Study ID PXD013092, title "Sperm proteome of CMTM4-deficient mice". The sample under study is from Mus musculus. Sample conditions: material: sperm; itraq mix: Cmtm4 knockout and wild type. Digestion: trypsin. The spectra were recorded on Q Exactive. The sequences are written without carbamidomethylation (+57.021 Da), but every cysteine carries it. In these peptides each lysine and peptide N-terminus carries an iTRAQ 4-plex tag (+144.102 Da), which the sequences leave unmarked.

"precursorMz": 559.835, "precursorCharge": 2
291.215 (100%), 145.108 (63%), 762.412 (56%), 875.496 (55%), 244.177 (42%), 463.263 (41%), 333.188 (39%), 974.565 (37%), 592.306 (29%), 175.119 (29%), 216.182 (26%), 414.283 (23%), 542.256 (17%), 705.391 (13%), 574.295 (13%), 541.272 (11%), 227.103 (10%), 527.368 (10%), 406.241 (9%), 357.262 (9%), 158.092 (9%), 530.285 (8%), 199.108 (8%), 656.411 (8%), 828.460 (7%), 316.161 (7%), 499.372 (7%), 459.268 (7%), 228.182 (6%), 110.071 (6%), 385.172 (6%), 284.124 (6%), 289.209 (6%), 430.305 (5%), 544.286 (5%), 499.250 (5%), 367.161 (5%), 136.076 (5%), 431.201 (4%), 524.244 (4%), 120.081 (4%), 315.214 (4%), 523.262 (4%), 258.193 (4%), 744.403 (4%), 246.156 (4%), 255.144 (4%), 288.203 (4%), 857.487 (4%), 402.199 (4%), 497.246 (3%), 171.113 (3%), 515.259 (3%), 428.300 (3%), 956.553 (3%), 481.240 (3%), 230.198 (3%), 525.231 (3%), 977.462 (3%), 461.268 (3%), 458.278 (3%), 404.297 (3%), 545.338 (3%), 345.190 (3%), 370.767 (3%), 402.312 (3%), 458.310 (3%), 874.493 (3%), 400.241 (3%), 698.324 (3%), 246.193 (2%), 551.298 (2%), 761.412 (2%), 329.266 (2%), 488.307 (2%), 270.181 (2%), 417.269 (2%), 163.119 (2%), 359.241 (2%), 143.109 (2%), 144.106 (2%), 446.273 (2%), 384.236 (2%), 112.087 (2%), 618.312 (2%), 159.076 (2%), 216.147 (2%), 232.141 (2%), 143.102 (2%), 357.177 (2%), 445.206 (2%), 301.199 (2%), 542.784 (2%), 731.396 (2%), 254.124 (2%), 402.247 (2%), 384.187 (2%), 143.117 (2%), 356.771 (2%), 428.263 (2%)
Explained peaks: 143.12 int(IG-CO), 145.11 whole tag, 171.11 int(IG), 216.18 a1+, 244.18 b1+, 291.22 y1+, 329.27 a2+, 357.18 int(GLEG), 357.26 b2+, 406.24 y2+, 414.28 b3+, 463.26 y3+, 499.37 a4+, 527.37 b4+, 574.30 y4-H2O+, 592.31 y4+, 656.41 b5+, 705.39 y5+, 744.40 y6-H2O+, 762.41 y6+, 828.46 b7+, 857.49 y7-H2O+, 875.50 y7+
Sequence: VIGLEGDK
Match confidence: firm
PTMs: only the fixed ones; Share of listed intensity explained: 57%; Cleavages seen: 7 of 7; Source protein: Mitochondrial inner membrane protease subunit 1 (Immp1l, Q9CQU8); Location: 85-92; Organism: Mus musculus; Observed mass: 1117.655 Da